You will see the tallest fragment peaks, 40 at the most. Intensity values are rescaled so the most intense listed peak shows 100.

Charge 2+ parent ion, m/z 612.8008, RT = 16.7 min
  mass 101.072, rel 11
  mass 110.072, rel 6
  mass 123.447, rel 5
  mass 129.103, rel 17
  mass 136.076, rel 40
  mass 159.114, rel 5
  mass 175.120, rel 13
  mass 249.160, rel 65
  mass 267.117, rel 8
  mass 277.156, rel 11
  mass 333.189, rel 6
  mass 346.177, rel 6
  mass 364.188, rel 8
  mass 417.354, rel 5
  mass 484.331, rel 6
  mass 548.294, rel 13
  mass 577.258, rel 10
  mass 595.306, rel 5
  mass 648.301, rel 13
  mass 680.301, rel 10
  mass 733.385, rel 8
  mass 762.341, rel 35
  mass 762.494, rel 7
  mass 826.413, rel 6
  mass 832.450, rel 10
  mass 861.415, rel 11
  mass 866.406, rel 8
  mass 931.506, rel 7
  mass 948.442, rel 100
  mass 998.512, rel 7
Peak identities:
136.076: imm Y
175.120: y1
249.160: a2
277.156: b2
333.189: y3
346.177: b3-H2O
364.188: b3
577.258: y5
648.301: y6
762.341: y7
861.415: y8
948.442: y9
Assignment: YISVNAEDASR (0.99)
PTMs: none; Elemental formula: C51H81N15O20; Theoretical neutral mass: 1223.5782 Da; Bonds covered: 7 of 10; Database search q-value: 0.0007; Neutral mass: 1223.587 Da; Termini: one end was not made by the enzyme; Residues whose order the peaks leave open: Y1-I2, E7-D8, A9-S10

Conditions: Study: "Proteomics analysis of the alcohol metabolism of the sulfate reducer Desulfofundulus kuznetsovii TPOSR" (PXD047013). Sample source (organism): Desulfofundulus sp. TPOSR. Sample details: strain: TPOSR (DSM 110707); genome: GCF_011393055.1; material: cells; treatment: lactate (20 mM) as electron donor; time: mid-exponential phase. Enzymatic digestion was performed using trypsin. Acquisition: HCD on Orbitrap Exploris 480.